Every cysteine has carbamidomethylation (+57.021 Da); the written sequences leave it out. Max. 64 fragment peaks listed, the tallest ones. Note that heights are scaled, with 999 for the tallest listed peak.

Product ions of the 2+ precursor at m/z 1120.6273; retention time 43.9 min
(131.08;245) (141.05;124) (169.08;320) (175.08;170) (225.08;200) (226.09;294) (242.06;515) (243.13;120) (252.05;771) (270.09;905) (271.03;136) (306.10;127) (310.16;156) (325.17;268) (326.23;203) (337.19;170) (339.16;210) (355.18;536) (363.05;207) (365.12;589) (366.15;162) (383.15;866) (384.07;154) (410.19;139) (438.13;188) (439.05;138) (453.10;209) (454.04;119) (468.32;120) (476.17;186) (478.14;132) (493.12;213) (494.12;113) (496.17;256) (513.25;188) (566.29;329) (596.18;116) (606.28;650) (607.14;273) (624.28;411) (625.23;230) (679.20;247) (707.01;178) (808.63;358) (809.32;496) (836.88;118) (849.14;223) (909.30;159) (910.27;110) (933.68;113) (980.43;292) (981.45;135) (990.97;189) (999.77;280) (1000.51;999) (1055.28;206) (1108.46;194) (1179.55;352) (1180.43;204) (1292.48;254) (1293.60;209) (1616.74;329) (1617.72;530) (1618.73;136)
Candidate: LQPATLPQVLAQATEILFMR
Est. probability: 99%
Also possible: none
Mods: none; Calculated monoisotopic mass: 2239.2399 Da; Share of listed intensity explained: 41%; Backbone bonds with an ion: 14 of 19; Protein: Nuclear cap-binding protein subunit 1 (Cbp80, Q7K4N3); Position in protein: 385-404; Neutral mass: 2239.240 Da
Fragment assignments:
175.08 y1
225.08 b2-NH3
242.06 b2
306.10 y2
339.16 b3
410.19 b4
453.10 y3
493.12 b5-H2O
566.29 y4
596.18 a6
606.28 b6-H2O
624.28 b6
679.20 y5
809.32 y14++
909.30 y7
910.27 y7 iso1
980.43 y8
981.45 y8 iso1
1000.51 y18++
1108.46 y9
1179.55 y10
1180.43 y10 iso1
1292.48 y11
1293.60 y11 iso1
1616.74 y14

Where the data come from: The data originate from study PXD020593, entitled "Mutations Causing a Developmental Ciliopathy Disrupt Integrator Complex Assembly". The study's record names Drosophila melanogaster and Homo sapiens. The peptides come from proteins digested with trypsin. The instrument used was Orbitrap Fusion. Low-resolution MS/MS; allow 0.5 m/z on fragment masses.